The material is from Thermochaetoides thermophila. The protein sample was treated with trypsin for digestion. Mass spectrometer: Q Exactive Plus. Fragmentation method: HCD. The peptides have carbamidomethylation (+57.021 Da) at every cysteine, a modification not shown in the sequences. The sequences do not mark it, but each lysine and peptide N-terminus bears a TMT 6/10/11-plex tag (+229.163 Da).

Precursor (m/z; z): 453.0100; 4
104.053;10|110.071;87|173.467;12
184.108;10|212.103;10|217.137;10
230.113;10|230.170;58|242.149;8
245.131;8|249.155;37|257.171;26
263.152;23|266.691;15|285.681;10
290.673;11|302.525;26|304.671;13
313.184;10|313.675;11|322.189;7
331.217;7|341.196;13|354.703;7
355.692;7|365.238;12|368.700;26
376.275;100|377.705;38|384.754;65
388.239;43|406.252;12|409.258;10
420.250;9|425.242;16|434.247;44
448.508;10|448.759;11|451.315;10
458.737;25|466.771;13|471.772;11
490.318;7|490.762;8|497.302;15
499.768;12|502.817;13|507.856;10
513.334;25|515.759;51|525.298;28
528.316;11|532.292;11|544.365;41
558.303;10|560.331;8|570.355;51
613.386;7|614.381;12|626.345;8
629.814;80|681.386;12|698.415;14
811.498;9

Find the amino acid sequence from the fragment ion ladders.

For the precursor at m/z 453.0100 in charge state 4+, the neutral mass is 1808.011 Da.

y series, reading in from the C-terminus, initial value water plus a proton (19.018):
y1 376.275: +357.257 = K(+229.16)
y2 513.334: +137.059 = H
y3 570.355: +57.021 = G
y4 698.415: +128.060 = Q
y5 811.498: +113.083 = L/I
Whole peptide (MH+) minus the last y ion: 997.52 = a gap that this step does not resolve

b ladder from the N-terminus, baseline proton = 1.007:
b1 331.217: +330.210 = T with the terminal +229.16
b2 388.239: +57.022 = G
b3 525.298: +137.059 = H
b4 626.345: +101.047 = T

Across the two ladders, b 626.345 to the complement of y 811.498: 372.18 = a gap that this step does not resolve

Putting the steps together: TGHT[gap 372.18]LQGHK. This is not a full sequence. L stands for leucine or isoleucine, which have the same mass.

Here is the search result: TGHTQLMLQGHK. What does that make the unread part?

372.18 Da is QLM, whose residues add up to 372.183.
Total: 1808.013 Da calculated, 1808.011 Da from the precursor.

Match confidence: 99%
Identified fragments: {"y1": 376.275, "H immonium": 110.071, "tag ion": 230.170, "y3": 570.355, "b6^2": 434.247, "b2": 388.239, "b5^2": 377.705, "b3": 525.298, "y2^2": 257.171, "b5-18^2": 368.700, "y2": 513.334, "b3^2": 263.152, "b6-18^2": 425.242, "a3": 497.302, "y4": 698.415, "y4-17^2": 341.196, "b4-18^2": 304.671, "y4-17": 681.386, "b7^2": 499.768, "y5^2": 406.252, "y7^2": 528.316, "precursor-18^4 iso1": 448.759, "y6^2": 471.772, "b4^2": 313.675, "int. LM-28": 217.137, "M immonium": 104.053, "y3^2": 285.681, "int. TQ": 230.113, "precursor-18^4": 448.508, "int. TQ-18": 212.103, "y5": 811.498, "b7-18^2": 490.762, "b4": 626.345, "int. LM": 245.131, "int. QL": 242.149, "b1": 331.217}